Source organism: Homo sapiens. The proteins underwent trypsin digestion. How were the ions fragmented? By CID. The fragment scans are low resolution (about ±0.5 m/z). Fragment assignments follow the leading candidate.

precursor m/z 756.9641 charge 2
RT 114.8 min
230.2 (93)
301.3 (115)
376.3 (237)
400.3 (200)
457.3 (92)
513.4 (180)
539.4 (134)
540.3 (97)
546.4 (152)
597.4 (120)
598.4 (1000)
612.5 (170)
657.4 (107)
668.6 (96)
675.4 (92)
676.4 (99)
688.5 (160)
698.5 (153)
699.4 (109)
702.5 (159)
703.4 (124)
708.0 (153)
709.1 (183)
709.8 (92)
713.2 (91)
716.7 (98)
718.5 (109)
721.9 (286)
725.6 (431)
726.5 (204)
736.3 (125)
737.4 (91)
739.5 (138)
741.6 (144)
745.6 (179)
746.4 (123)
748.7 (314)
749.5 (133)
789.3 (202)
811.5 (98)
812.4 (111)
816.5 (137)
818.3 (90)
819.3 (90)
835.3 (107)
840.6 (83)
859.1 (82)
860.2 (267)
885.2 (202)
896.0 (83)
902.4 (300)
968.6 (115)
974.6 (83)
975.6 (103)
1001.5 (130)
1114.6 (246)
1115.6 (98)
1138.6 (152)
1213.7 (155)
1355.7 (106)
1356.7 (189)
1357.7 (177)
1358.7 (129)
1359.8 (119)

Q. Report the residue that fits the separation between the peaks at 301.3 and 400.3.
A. Subtraction gives 99.0, which matches the residue mass of valine (V) (99.1).

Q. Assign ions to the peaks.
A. 376.3 is y1 +K(tmt); 539.4 is y2 +Y; 702.5 is y3 +Y; 301.3 is b1 +(tmt)-A; 400.3 is b2 +V; 457.3 is b3 +G; 698.5 is b5 +LQ; 811.5 is b6 +L; 974.6 is b7 +Y

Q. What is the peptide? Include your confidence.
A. (tmt)-AVGLQLYYK(tmt)
Assignment confidence: 0.99

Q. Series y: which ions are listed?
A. y1, y2 and y3.